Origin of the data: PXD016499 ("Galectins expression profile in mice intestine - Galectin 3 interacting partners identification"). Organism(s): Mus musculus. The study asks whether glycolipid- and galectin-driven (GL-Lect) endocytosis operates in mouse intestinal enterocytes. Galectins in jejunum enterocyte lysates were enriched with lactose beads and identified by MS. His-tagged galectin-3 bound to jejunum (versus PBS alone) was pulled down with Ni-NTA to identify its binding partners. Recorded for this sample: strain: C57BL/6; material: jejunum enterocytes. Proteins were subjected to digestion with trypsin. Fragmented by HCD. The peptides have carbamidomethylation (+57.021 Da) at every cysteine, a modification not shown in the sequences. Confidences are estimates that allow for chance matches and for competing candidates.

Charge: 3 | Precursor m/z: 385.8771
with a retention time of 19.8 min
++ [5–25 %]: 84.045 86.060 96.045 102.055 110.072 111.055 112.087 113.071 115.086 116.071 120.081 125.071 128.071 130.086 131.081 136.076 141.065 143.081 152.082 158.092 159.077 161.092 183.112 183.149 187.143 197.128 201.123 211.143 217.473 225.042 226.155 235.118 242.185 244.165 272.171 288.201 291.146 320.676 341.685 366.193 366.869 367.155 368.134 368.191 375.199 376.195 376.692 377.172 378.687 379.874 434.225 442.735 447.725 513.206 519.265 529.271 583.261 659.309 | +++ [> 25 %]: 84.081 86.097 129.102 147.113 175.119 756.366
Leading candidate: GTLKPHDYPK (very strong)
Modified residues: none
Chemical formula: C53H82N14O15
Error: +0.9 ppm
Share of listed intensity explained: 52%
Cleavages seen: 8 of 9
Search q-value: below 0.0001
Order taken from the database: H6-D7
Peak assignments:
84.081: imm(K-NH3)
86.097: imm(L/I)
110.072: imm(H)
129.102: y1-H2O
130.086: y1-NH3
131.081: a2
136.076: imm(Y)
141.065: b2-H2O
147.113: y1
159.077: b2
226.155: y2-H2O
244.165: y2
366.193: b7-H2O++
366.869: y9+++
375.199: b7++
378.687: y6++
379.874: prec-H2O+++
434.225: y7-NH3++
442.735: y7++
447.725: b8-H2O++
513.206: int(PHDY)
659.309: y5
756.366: y6